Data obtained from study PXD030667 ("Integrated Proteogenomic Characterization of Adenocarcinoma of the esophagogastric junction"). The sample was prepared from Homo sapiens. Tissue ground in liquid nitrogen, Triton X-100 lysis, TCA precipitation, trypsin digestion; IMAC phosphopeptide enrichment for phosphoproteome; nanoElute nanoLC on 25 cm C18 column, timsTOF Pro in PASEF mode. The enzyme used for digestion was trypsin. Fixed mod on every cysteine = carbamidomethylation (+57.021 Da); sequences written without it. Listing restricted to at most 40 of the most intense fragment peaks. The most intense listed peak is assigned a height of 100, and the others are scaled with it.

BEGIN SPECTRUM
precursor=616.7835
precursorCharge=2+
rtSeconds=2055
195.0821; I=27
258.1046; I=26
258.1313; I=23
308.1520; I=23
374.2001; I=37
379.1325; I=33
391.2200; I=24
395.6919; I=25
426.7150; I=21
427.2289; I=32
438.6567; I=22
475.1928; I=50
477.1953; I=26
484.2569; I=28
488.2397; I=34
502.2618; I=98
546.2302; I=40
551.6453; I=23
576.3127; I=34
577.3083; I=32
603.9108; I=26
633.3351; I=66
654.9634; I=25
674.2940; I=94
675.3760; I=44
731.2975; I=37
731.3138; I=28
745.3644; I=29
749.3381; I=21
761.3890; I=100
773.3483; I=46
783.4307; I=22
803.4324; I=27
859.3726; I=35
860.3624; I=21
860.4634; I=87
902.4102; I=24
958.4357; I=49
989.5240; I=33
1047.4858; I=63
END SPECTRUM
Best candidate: GQPS[Phospho]PLAQVQQ, high
PTMs: phosphorylation on S4
Formula: C49H82N15O20P
Theoretical neutral mass: 1231.5598 Da
Precursor mass error: -6.0 ppm
Precursor neutral mass: 1231.552 Da
Peaks accounted for: b8-H3PO4 (761.3890) | y4 (502.2618) | PS[Phospho]PLAQ internal (674.2940) | b9-H3PO4 (860.4634) | b7-H3PO4 (633.3351) | y9 (1047.4858) | PS[Phospho]PL internal (475.1928) | b9 (958.4357) | PS[Phospho]PLA internal (546.2302) | y3 (374.2001) | b8 (859.3726) | AQVQ internal (427.2289) | b7 (731.3138) | y2-NH3 (258.1046) | y7 (783.4307)